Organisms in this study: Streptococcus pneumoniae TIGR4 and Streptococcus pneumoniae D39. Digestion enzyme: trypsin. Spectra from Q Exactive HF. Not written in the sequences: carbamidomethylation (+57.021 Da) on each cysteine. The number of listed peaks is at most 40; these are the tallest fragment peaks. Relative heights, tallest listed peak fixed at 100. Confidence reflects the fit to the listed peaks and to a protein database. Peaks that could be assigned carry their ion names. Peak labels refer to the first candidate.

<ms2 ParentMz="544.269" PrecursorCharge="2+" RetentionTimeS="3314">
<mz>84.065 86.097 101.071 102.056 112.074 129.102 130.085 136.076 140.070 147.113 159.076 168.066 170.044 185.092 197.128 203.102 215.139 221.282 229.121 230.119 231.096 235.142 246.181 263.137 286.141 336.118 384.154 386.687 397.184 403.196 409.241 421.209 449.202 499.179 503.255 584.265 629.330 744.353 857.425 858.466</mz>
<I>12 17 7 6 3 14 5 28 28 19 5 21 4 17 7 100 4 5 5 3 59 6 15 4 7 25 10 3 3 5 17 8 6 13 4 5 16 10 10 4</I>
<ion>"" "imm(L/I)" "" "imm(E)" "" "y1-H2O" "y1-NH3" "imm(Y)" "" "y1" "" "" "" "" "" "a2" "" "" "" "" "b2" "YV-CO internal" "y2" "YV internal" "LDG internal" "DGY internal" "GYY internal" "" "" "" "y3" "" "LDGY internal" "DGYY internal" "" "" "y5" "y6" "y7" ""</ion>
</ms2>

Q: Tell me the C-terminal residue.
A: Lysine, written K.

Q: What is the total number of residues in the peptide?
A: Residue count: 9.

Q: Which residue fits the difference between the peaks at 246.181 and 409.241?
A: The residue mass of tyrosine (Y) is 163.063, which matches the gap of 163.060.

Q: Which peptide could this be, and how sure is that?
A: TELDGYYVK, probability 0.99

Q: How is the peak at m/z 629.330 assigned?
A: m/z 629.330: y5, the last 5 residues (GYYVK), charge 1+.

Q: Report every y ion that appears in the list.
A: y1, y2, y3, y5, y6 and y7.

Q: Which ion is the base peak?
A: That's a2 at m/z 203.102, in other words the first 2 residues (TE), charge 1+, minus CO.